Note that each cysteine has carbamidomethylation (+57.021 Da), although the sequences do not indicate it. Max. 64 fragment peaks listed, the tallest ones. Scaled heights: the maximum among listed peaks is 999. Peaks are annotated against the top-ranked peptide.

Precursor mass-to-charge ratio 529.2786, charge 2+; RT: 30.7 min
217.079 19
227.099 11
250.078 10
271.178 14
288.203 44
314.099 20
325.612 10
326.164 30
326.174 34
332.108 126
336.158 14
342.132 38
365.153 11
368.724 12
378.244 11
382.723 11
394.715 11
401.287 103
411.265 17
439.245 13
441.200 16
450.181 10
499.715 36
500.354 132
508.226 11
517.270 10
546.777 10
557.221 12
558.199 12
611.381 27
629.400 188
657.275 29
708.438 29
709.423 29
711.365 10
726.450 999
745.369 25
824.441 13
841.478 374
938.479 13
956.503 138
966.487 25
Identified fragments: 288.203 -> y2 +IR | 401.287 -> y3 +L | 500.354 -> y4 +V | 629.400 -> y5 +E | 726.450 -> y6 +P | 841.478 -> y7 +D | 956.503 -> y8 +D | 217.079 -> b2 +TD | 332.108 -> b3 +D | 558.199 -> b5 +PE | 657.275 -> b6 +V | 271.178 -> y2-NH3 | 611.381 -> y5-H2O | 708.438 -> y6-H2O | 709.423 -> y6-NH3 | 314.099 -> b3-H2O | 326.174 -> PEV internal | 342.132 -> DPE internal | 441.200 -> DPEV internal
Rank 1: TDDPEVLIR - confident, 99%
PTMs: none; Molecular formula: C45H76N12O17; Intensity explained: 88%; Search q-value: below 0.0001; From protein: 3-hydroxyisobutyryl-CoA hydrolase (CCNA_01414, A0A0H3C7V7); Protein's organism: Caulobacter vibrioides

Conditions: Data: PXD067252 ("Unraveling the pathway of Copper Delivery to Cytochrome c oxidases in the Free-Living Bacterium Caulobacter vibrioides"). Species sampled: Caulobacter vibrioides NA1000. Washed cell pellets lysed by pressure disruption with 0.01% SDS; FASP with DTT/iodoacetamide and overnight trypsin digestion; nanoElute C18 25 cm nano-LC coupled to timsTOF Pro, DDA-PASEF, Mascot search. The protein sample was treated with trypsin for digestion. Recorded on timsTOF Pro.